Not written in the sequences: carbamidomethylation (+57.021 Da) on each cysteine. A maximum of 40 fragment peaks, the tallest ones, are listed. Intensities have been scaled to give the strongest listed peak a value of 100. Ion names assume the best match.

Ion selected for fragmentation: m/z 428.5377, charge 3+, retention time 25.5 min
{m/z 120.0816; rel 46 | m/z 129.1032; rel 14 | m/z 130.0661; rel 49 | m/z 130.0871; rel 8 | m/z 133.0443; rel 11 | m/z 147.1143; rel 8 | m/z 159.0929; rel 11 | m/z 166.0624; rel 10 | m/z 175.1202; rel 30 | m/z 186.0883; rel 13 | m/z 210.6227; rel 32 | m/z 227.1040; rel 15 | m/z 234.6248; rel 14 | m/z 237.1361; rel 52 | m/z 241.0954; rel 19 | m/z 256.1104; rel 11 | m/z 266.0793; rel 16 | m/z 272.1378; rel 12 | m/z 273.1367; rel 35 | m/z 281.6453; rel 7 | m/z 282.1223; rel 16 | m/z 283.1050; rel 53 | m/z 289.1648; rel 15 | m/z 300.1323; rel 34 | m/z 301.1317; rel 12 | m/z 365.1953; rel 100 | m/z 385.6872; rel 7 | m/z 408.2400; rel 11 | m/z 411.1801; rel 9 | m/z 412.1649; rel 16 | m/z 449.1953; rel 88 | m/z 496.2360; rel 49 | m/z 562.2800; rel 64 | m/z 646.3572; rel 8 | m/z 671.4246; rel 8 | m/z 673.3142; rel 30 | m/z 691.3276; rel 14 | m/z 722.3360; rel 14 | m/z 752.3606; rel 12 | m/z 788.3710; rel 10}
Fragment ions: y1+ = 175.12 | y2+ = 289.16 | y3+ = 449.20 | y4+ = 562.28 | y4++ = 281.65 | y5+ = 691.33 | y6+ = 788.37 | b2+ = 237.14 | b3+ = 365.20 | b4+ = 496.24 | b6+ = 722.34 | y2-NH3+ = 272.14 | y5-H2O+ = 673.31 | y6-H2O++ = 385.69 | int PE = 227.10 | immonium C(cam) = 133.04
Leading candidate: VHQMPELCNR (99%)
Monoisotopic mass: 1282.5911 Da; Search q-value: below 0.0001; Source protein: Eukaryotic translation initiation factor 3 subunit K (LOC113497375, A0A7E5VWI8); Protein positions: 119-128; Residues the ladder does not order: V1-H2

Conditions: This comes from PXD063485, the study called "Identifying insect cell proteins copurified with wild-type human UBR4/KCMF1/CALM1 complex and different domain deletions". Source species: Trichoplusia ni. The digestion used trypsin. Instrument: Orbitrap Exploris 480, HCD.